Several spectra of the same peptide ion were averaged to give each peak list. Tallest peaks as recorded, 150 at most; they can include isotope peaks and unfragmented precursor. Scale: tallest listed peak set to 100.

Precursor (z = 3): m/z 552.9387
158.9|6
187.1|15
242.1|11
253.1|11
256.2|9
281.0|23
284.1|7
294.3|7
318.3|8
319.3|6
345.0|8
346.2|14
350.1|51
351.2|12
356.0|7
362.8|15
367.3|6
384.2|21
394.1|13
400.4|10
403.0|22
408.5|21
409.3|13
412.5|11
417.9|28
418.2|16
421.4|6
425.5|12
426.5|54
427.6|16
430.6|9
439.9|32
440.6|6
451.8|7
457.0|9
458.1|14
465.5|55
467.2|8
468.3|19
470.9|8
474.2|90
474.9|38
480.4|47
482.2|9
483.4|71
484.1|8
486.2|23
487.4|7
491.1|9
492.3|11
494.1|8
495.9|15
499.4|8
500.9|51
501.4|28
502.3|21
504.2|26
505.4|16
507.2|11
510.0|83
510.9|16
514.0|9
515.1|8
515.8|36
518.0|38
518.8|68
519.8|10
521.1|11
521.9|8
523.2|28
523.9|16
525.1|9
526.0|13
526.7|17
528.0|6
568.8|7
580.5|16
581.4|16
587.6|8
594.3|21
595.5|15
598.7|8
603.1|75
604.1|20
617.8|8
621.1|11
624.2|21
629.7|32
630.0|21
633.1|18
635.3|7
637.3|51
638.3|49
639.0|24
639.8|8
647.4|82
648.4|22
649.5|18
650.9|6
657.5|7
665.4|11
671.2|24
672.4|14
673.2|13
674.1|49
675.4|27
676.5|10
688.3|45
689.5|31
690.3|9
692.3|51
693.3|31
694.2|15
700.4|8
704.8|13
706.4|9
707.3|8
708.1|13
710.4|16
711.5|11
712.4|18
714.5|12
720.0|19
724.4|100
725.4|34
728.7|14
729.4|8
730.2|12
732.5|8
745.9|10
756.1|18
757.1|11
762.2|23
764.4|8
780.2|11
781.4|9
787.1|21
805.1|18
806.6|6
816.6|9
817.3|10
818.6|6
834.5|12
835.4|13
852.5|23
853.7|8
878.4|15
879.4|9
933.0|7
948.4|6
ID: EAYWAALQSTQNFK
Confidence in the match: confident
Modifications: none
Cleavages seen: 8 of 13
From protein: Carbamoyl phosphate synthase arginine-specific large chain, mitochondrial (arg4, O94313)
Residues whose order the peaks leave open: A2-Y3, W4-A5, T10-N12, F13-K14
Peak annotations: 294.3 y2+; 426.5 y7++; 467.2 b8++; 483.4 y8++; 518.8 y9++; 637.3 y5+; 647.4 y11++; 692.3 b6+; 724.4 y6+; 725.4 y6+ iso1; 764.4 y13++; 852.5 y7+

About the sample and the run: Taxon: Schizosaccharomyces pombe. Precursors were fragmented using CID. Expect fragment mass errors of up to 0.5 m/z.